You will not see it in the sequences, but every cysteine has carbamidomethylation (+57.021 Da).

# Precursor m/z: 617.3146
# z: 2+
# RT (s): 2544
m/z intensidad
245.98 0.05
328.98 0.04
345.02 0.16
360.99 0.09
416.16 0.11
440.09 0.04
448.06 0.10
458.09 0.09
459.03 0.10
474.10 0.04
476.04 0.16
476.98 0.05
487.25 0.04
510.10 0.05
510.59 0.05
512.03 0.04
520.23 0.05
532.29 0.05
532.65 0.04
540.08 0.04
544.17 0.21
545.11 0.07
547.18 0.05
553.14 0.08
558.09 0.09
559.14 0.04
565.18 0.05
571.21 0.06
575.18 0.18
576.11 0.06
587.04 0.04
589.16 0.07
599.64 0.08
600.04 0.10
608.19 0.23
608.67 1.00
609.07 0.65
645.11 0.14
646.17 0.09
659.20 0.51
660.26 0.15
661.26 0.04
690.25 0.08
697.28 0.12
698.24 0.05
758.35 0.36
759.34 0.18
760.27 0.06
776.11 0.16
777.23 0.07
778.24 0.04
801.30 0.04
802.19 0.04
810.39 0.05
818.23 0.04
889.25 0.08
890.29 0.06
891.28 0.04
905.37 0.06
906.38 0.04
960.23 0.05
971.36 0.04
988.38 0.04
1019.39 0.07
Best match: VDNFVDGAAVAR
Certainty: firm, 99%
Molecular formula: C53H84N16O18; Theoretical neutral mass: 1232.6149 Da; Error: -0.2 ppm; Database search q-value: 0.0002; Neutral mass: 1232.615 Da; Stretches of unproven order: V1-D2, A11-R12
Fragment ions: 245.98 y2; 328.98 b3; 345.02 y3; 416.16 y4; 448.06 a4; 458.09 b4-H2O; 459.03 b4-NH3; 476.04 b4; 476.98 b4 13C; 487.25 y5; 510.10 y10++; 544.17 y6; 545.11 y6 13C; 547.18 a5; 558.09 b5-NH3; 575.18 b5; 576.11 b5 13C; 608.19 precursor-H2O++; 609.07 precursor-NH3++; 659.20 y7; 660.26 y7 13C; 690.25 b6; 758.35 y8; 759.34 y8 13C; 801.30 b8-NH3; 818.23 b8; 889.25 b9; 905.37 y9; 906.38 y9 13C; 971.36 b10-NH3; 988.38 b10; 1019.39 y10

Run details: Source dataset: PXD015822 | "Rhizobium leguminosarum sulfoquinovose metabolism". In terms of species, the sample is from Rhizobium cf. leguminosarum. The peptides come from proteins digested with trypsin. Spectra were acquired by CID fragmentation; the instrument was LTQ Orbitrap Elite. Fragments were measured at unit resolution, so match them within 0.5 m/z.